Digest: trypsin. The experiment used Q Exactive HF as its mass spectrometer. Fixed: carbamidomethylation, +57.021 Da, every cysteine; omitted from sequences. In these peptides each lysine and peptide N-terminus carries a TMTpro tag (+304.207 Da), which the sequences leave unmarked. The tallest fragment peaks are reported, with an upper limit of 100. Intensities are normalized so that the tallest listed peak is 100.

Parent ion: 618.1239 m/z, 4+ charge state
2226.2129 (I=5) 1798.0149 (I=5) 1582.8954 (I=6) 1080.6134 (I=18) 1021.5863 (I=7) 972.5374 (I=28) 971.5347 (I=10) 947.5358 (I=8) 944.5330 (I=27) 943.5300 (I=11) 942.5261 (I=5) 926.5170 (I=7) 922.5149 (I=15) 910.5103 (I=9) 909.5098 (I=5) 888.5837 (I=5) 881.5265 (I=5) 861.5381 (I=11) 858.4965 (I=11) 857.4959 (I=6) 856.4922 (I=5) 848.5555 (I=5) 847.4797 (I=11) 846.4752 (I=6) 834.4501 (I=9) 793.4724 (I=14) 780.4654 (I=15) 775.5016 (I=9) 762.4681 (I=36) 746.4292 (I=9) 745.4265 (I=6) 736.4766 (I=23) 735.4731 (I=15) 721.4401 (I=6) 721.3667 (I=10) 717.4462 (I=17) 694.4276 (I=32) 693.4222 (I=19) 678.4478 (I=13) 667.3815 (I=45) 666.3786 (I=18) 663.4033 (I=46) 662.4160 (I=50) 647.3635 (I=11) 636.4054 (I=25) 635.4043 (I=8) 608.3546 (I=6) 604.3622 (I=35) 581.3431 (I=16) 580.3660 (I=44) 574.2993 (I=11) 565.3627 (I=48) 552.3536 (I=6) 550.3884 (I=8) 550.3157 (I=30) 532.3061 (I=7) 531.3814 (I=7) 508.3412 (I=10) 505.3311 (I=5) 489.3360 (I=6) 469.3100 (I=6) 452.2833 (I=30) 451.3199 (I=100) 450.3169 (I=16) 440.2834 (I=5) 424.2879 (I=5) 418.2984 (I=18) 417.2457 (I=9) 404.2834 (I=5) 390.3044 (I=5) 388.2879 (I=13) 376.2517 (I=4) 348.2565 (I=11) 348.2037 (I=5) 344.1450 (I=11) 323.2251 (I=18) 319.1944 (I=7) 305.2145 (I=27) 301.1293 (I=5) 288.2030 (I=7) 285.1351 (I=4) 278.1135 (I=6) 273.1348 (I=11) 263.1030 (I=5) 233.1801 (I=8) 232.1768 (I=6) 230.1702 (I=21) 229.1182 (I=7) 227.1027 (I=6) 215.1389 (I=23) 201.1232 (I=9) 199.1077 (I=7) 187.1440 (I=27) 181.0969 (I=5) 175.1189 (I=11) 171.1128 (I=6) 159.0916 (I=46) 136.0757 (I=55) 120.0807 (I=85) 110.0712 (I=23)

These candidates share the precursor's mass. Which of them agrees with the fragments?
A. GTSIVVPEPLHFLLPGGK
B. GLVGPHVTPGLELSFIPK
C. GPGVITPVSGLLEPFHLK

(A)
A count of matched b and y ions gives 10 for A, 2 for B and 2 for C.

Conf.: high, 99%
Peak identities: 110.0712 -> immonium H | 120.0807 -> immonium F | 305.2145 -> cleaved tag | 348.2037 -> internal-PLH | 451.3199 -> y1 | 508.3412 -> y2 | 532.3061 -> b3-H2O | 550.3157 -> b3 | 565.3627 -> y3 | 574.2993 -> internal-PEPLH | 608.3546 -> internal-PLHFL | 635.4043 -> a4 | 662.4160 -> y4 | 663.4033 -> b4 | 721.3667 -> internal-PEPLHF | 721.4401 -> internal-PLHFLL | 762.4681 -> b5 | 775.5016 -> y5 | 861.5381 -> b6 | 888.5837 -> y6